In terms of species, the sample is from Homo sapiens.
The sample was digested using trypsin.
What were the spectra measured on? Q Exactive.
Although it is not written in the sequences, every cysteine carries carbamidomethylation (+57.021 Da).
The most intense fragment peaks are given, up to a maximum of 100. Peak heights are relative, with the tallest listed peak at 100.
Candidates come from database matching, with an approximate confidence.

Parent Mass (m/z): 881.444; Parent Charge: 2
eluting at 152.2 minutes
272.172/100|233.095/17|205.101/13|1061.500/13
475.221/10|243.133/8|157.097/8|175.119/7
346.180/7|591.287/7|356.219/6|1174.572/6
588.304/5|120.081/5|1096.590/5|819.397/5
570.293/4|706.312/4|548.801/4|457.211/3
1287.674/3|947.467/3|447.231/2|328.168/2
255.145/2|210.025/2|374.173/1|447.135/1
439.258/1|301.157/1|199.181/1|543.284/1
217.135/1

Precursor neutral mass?
A neutral mass of 1760.873 Da follows from (m/z − 1.00728) × 2.

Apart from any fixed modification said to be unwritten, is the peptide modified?
No, nothing to report.

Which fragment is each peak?
y1 +R	175.119
y2 +P	272.172
y5 +GFD	591.287
y6 +D	706.312
y7 +L	819.397
y8 +Q	947.467
y9 +N	1061.500
y10 +I	1174.572
y11 +L	1287.674
b2 +TM	233.095
b3 +L	346.180
b4 +E	475.221
b5 +L	588.304
y2-NH3	255.145
b3-H2O	328.168
b4-H2O	457.211
b5-H2O	570.293
a2	205.101
internal-LE	243.133
internal-LEL	356.219
internal-MLE	374.173
F immonium	120.081

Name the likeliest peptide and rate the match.
TMLELINQLDGFDPR
Certainty: 99%
Close rivals: none

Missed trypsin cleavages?
No missed sites.